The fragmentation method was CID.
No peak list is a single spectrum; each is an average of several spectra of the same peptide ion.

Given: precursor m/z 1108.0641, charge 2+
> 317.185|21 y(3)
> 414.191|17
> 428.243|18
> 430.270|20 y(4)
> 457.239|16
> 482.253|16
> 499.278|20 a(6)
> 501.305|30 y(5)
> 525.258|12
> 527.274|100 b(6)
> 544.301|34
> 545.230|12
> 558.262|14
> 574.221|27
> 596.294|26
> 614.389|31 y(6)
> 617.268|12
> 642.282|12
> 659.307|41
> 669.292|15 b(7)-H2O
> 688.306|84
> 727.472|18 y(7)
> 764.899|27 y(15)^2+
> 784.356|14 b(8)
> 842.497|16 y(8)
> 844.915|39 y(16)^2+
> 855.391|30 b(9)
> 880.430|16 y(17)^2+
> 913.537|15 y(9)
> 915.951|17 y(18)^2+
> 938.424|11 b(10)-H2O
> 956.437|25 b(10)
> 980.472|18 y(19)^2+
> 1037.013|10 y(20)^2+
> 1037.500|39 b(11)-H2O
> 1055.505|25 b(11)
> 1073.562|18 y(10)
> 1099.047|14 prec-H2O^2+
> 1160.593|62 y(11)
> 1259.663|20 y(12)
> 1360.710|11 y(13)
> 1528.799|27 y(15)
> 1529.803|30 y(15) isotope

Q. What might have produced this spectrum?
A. AALEAAC(+57.02)PATVSC(+57.02)ADILALAAR
Probability: 0.99

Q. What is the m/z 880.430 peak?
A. m/z 880.430, ion y(17)^2+, the last 17 residues (ACPATVSCADILALAAR), charge 2+.

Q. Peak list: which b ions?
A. b6, b8, b9, b10 and b11.

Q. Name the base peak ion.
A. Ion b(6) is the peak at m/z 527.274: the first 6 residues (AALEAA), charge 1+.

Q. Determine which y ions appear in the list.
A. y3, y4, y5, y6, y7, y8, y9, y10, y11, y12, y13, y15, y16, y17, y18, y19 and y20.